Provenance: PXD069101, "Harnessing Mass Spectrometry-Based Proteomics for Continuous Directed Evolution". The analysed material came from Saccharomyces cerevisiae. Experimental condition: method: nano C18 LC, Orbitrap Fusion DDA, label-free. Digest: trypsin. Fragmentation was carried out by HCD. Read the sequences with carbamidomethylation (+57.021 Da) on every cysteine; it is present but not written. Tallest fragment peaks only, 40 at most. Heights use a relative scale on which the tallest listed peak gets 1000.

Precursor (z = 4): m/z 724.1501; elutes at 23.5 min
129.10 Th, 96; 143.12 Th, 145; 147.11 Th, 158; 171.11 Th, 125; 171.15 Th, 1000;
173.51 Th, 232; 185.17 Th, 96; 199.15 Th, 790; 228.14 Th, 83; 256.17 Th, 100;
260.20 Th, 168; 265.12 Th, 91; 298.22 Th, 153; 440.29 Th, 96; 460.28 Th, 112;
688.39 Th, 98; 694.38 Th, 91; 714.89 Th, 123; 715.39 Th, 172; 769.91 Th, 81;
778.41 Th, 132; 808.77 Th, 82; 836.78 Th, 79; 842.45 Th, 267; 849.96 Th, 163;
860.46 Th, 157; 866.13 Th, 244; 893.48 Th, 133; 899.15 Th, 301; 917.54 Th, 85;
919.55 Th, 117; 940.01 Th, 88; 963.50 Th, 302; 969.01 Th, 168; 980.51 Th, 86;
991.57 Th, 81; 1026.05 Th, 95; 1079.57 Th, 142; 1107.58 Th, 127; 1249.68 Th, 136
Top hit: VVVATSSSLLHTPVDLNNETKLDAEIK
ID confidence: 90%
Formula: C126H213N33O44 | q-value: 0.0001 | Protein: 5-methyltetrahydropteroyltriglutamate--homocysteine methyltransferase (MET6, P05694) | Residues: 329-355 | Species: Saccharomyces cerevisiae | Observed mass: 2892.571 Da | Order not shown by the fragments: S6-L10, H11-T12, P13-D15, L16-E19, T20-K21, L22-D23, A24-E25
Matched peaks: 129.10 y1-H2O+, 143.12 int(VA-CO), 147.11 y1+, 171.11 int(VA), 171.15 a2+, 199.15 b2+, 228.14 int(LN), 260.20 y2+, 298.22 b3+, 460.28 y4+, 688.39 y6+, 694.38 y12++, 808.77 y22+++, 842.45 y23+++, 849.96 y15++, 866.13 y24+++, 899.15 y25+++, 917.54 y8+, 969.01 y17++, 980.51 b19-NH3++